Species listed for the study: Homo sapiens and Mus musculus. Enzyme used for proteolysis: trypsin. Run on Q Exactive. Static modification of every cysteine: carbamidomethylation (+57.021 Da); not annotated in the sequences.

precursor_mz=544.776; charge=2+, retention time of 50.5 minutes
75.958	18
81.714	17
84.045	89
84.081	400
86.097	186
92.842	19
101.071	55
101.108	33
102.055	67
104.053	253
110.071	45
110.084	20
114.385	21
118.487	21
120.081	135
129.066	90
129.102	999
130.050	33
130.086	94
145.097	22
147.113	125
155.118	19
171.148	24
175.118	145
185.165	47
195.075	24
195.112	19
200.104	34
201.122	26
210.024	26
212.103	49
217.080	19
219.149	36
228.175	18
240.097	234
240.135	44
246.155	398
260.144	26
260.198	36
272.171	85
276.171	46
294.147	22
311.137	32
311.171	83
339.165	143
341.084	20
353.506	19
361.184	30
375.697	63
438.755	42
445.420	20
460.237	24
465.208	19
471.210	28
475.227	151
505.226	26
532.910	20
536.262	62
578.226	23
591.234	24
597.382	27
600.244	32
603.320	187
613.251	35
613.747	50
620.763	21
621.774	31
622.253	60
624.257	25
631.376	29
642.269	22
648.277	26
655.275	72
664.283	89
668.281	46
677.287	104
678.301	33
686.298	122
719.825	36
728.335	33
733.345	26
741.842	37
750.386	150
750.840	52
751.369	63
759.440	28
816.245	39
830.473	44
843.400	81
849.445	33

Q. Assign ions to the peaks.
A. a1 = 84.045, imm(K-17) = 84.081, imm(Q) = 101.071, imm(K) = 101.108, imm(F) = 120.081, y1 = 175.118, a2 = 212.103, b2 = 240.097, y2 = 246.155, a3 = 311.171, b3 = 339.165, y3 = 361.184, y6^2 = 375.697, y4 = 475.227, precursor-17^2 = 536.262, y5 = 603.320, y6 = 750.386, b7 = 843.400

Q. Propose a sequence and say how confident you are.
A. {"(-17.03)-QQVFKNDAR": "99%"}